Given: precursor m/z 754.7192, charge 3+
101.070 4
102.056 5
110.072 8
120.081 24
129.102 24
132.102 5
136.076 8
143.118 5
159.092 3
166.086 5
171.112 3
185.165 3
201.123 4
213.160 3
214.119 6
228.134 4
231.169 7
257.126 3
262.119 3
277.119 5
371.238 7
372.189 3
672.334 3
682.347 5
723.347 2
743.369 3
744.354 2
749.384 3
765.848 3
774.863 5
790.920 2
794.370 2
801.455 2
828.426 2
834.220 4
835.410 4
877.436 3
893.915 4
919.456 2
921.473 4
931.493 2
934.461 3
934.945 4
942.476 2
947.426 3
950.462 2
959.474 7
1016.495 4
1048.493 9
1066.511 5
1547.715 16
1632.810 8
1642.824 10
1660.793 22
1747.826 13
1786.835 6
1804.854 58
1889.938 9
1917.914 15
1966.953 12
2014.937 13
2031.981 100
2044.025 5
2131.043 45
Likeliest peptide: FNDSQRQATKDAGQISGLNVL (confident)
Modifications: none; Formula: C95H156N30O34; Precursor error: -1.9 ppm
Peak assignments:
2031.98  b19
1804.85  b17
2131.04  b20
120.08  immonium F
1660.79  b15
1547.72  b14
1917.91  b18
1747.83  b16
2014.94  b19-NH3
1889.94  a18
1048.49  b9
1632.81  a15
959.47  b18 2+
231.17  y2
1786.84  b17-H2O
214.12  internal NV
132.10  y1
143.12  internal GL-CO
228.13  internal LN
101.07  immonium Q
201.12  internal IS
893.92  b17-H2O 2+
1016.50  b19 2+
947.43  b8
262.12  b2
372.19  internal KDAG
171.11  internal GL
765.85  b14-NH3 2+
257.13  internal AGQ
213.16  y2-H2O
950.46  b18-H2O 2+

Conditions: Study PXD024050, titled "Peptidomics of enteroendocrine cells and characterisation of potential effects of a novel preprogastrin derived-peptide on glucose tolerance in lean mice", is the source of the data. The biological source of the sample is Mus musculus. Undigested sample; no protease applied. The mass spectrometer was Q Exactive.